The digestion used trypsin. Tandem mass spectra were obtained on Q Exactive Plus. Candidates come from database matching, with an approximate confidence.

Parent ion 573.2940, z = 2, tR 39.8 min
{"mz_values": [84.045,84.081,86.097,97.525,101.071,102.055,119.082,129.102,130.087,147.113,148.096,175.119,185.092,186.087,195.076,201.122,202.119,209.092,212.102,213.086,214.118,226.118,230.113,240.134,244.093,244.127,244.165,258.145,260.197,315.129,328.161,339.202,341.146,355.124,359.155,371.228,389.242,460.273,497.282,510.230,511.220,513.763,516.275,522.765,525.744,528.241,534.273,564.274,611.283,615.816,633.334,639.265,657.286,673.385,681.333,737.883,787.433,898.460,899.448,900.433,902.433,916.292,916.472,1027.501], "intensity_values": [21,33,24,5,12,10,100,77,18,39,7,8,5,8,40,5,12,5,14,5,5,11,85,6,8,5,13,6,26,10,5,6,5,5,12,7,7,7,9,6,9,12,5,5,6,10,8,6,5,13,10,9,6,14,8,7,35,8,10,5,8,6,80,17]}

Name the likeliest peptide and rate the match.
- TQENVNAEIK (99%)

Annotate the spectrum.
84.045: E-H2O immonium | 84.081: K-NH3 immonium | 86.097: L/I immonium | 101.071: Q immonium | 102.055: E immonium | 129.102: y1-H2O | 130.087: y1-NH3 | 147.113: y1 | 186.087: int(NA) | 202.119: a2 | 212.102: b2-H2O | 213.086: b2-NH3 | 214.118: int(NV) | 230.113: b2 | 244.093: int(EN) | 260.197: y2 | 315.129: int(NAE) | 328.161: int(NVN) | 341.146: b3-H2O | 359.155: b3 | 371.228: y3-H2O | 389.242: y3 | 460.273: y4 | 513.763: y9-H2O²⁺ | 522.765: y9²⁺ | 673.385: y6 | 787.433: y7 | 898.460: y8-H2O | 899.448: y8-NH3 | 916.472: y8 | 1027.501: y9-NH3